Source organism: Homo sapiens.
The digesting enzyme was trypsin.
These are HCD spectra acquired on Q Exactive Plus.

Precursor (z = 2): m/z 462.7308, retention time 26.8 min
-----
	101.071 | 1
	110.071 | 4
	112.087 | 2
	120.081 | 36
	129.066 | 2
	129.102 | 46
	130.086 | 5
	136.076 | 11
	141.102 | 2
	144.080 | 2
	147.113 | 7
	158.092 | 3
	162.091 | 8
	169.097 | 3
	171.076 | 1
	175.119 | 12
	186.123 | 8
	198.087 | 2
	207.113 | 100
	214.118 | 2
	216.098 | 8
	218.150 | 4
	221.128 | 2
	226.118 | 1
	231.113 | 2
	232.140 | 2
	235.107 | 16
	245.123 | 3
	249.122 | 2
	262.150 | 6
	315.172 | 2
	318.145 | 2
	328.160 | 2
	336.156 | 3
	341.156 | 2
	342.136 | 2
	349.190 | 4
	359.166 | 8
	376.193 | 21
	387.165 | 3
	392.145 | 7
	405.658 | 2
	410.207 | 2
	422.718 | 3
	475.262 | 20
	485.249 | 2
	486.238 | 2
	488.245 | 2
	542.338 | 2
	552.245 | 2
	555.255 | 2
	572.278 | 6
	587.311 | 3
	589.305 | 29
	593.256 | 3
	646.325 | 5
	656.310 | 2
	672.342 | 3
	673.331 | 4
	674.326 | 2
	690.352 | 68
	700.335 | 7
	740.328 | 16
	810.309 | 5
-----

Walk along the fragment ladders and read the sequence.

The precursor, m/z 462.7308 with charge state 2+, has neutral mass 923.447 Da.

Start at 19.018 (water plus a proton) and follow the y series from the C-terminus:
y1 175.119: +156.101 = R
y2 262.150: +87.031 = S
y3 376.193: +114.043 = N
y4 475.262: +99.069 = V
y5 589.305: +114.043 = N
y6 690.352: +101.047 = T
Last y -> MH+ (whole peptide): 234.10 = a mass that would fit A + Y, or F + S, or H + P

Reading the b ions from the N-terminus, with a proton (1.007) as the start:
b2 235.107: +234.100 = a mass that would fit A + Y, or F + S, or H + P
b3 336.156: +101.049 = T

Result: <gap 234.100>TNVNSR, incomplete where a mass is shown.

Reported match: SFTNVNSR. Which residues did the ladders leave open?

234.100: SF, 234.100 by calculation
The whole peptide comes to 923.446 Da, against 923.447 measured.

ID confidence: 99%
Fragment matches: 175.119 = y1+ +R | 262.150 = y2+ +S | 376.193 = y3+ +N | 475.262 = y4+ +V | 589.305 = y5+ +N | 690.352 = y6+ +T | 235.107 = b2+ +SF | 336.156 = b3+ +T | 158.092 = y1-NH3+ | 245.123 = y2-NH3+ | 359.166 = y3-NH3+ | 572.278 = y5-NH3+ | 672.342 = y6-H2O+ | 673.331 = y6-NH3+ | 410.207 = y7-H2O++ | 318.145 = b3-H2O+ | 207.113 = a2+ | 186.123 = int(NV-CO) | 198.087 = int(TN-H2O) | 214.118 = int(NV) | 216.098 = int(TN) | 221.128 = int(FT-CO) | 231.113 = int(FT-H2O) | 249.122 = int(FT) | 328.160 = int(NVN) | 112.087 = imm R-NH3 | 120.081 = imm F